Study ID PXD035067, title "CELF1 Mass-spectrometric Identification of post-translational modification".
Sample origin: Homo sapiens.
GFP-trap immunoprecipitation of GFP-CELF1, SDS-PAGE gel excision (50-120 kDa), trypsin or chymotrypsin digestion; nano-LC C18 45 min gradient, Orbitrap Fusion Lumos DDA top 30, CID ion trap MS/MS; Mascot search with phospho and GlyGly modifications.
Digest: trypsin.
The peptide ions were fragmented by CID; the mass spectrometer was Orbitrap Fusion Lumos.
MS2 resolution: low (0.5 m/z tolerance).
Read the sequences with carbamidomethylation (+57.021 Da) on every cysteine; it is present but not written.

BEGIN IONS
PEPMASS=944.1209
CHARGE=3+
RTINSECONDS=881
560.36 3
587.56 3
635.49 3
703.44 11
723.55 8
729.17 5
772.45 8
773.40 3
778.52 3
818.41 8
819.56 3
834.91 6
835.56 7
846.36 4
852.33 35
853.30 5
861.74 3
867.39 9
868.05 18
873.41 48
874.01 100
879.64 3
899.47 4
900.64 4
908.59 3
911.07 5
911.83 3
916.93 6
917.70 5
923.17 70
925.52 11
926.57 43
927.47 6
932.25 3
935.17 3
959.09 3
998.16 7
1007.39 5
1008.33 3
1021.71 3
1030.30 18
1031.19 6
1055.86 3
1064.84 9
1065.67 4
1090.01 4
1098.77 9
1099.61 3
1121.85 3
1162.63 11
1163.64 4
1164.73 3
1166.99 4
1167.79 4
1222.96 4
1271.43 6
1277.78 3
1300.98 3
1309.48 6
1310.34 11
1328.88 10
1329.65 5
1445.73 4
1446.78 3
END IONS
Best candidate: VLPGMHHPIQM(+15.99)KPADSEKN(+0.98)NAVEDR, probability 80%; alternatively VLPGMHHPIQM(+15.99)KPADSEKNN(+0.98)AVEDR, probability 15%
These differ only in where the modification sits.
Organism: Homo sapiens
Measured neutral mass: 2829.341 Da
Peak annotations under the best match:
703.44: y6
818.41: y7
1162.63: y10
1445.73: y13
723.55: y13++
1030.30: y18++
1098.77: y19++
873.41: y23+++
635.49: b6
772.45: b7
1064.84: b19++
1328.88: b24++
773.40: b7 M+1
819.56: y7 M+1
1163.64: y10 M+1
1446.78: y13 M+1